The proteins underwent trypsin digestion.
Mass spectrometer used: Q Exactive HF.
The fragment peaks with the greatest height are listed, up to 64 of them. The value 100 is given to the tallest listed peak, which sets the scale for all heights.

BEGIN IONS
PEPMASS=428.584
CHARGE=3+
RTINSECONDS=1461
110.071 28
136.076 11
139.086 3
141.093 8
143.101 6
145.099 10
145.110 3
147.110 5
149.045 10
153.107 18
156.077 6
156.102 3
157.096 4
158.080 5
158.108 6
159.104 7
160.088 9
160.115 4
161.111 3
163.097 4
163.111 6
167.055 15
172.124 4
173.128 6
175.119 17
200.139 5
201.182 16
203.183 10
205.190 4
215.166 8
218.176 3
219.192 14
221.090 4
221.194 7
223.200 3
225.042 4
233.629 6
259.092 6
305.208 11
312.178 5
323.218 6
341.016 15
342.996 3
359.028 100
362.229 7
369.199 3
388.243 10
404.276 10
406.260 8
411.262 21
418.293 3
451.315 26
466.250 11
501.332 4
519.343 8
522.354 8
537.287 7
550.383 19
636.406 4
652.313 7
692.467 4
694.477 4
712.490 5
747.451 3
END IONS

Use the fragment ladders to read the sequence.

Neutral precursor mass: 1282.730 Da, from m/z 428.584 at charge 3+.

The y-ion series, read from the C-terminus, with a start of 19.018 (water plus a proton):
y1 175.119: +156.101 = R
y2 312.178: +137.059 = H
y3 369.199: +57.021 = G
y4 466.250: +97.051 = P
y5 537.287: +71.037 = A
y6 652.313: +115.026 = D
Gap between the last y ion and the whole peptide (MH+): 631.42 = a gap that this step does not resolve

b ladder, starting at 1.007 for a proton, read from the N-terminus:
b1 406.260: +405.253 = T with the terminal +304.21
b2 519.343: +113.083 = L/I
b4 747.451: +228.108 = maybe D + L/I, or E + V, or M + P; order not shown

b 519.343 plus y 652.313 differs from the neutral mass plus two protons by 113.09 = L/I

The peptide in the match is [+304.2054]-TIIDAPGHR, at 1282.730 Da by calculation. The masses do not tell L from I, so that choice is not read from the ladders.

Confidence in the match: 99%
Fragment ions: 110.071 [imm H], 175.119 [y1], 466.250 [y4], 406.260 [b1], 519.343 [b2], 652.313 [y6], 537.287 [y5], 233.629 [y4^2+], 312.178 [y2], 501.332 [b2-H2O], 369.199 [y3], 747.451 [b4]